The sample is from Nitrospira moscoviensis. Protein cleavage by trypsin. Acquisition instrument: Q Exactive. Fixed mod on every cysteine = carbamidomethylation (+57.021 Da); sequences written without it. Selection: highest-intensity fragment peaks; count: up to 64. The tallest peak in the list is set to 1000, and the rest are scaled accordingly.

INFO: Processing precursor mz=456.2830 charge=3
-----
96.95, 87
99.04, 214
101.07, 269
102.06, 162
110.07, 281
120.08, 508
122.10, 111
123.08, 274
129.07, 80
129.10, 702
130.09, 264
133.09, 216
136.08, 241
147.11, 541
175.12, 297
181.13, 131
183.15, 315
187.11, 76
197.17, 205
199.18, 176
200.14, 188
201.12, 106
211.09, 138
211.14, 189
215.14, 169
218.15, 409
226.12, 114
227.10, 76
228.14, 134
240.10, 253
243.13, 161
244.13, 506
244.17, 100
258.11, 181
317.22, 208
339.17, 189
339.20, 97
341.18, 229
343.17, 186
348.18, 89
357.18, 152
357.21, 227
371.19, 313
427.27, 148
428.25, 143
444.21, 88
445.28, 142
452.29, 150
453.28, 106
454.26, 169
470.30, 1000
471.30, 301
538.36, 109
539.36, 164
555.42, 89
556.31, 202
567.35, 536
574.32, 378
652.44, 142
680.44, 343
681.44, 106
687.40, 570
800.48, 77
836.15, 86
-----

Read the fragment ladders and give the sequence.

The precursor ion (m/z 456.2830, charge 3+) has a neutral mass of 1365.827 Da.

Here is the y series, read from the C-terminus and starting from water plus a proton (19.018):
y1 147.11: +128.09 = K
y2 218.15: +71.04 = A
y3 317.22: +99.07 = V
y4 445.28: +128.06 = Q
y5 574.32: +129.04 = E
y6 687.40: +113.08 = L/I
y7 800.48: +113.08 = L/I
From the end of the y ladder to the whole peptide (MH+): 566.35 = a gap that this step does not resolve

b ladder as read from the N-terminus, with a proton (1.007) as the base:
b2 244.13: +243.12 = a gap, perhaps D + K, or R + S
b3 357.21: +113.08 = L/I
b4 470.30: +113.09 = L/I
b5 567.35: +97.05 = P
b6 680.44: +113.09 = L/I

These singly charged ions give only part of the sequence: <gap 243.12>LLPLLEQVAK. Leu and Ile weigh the same, so both are written L.

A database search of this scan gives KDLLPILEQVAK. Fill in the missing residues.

243.12: KD, 243.122 by calculation
Whole peptide: calculated 1365.823 Da, measured 1365.827.

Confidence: almost certain
Interpreted peaks:
  101.07 immonium Q
  102.06 immonium E
  129.10 y1-H2O
  130.09 y1-NH3
  147.11 y1
  183.15 internal LP-CO
  200.14 y2-H2O
  201.12 y2-NH3
  211.14 internal LP
  215.14 internal LE-CO
  218.15 y2
  226.12 b2-H2O
  227.10 b2-NH3
  228.14 internal QV
  240.10 internal EQ-H2O
  243.13 internal LE
  244.13 b2
  258.11 internal EQ
  317.22 y3
  339.17 internal EQV-H2O
  339.20 b3-H2O
  357.18 internal EQV
  357.21 b3
  371.19 internal LEQ
  427.27 y4-H2O
  428.25 y4-NH3
  445.28 y4
  452.29 b4-H2O
  470.30 b4
  539.36 a5
  556.31 y5-H2O
  567.35 b5
  574.32 y5
  652.44 a6
  680.44 b6
  687.40 y6
  800.48 y7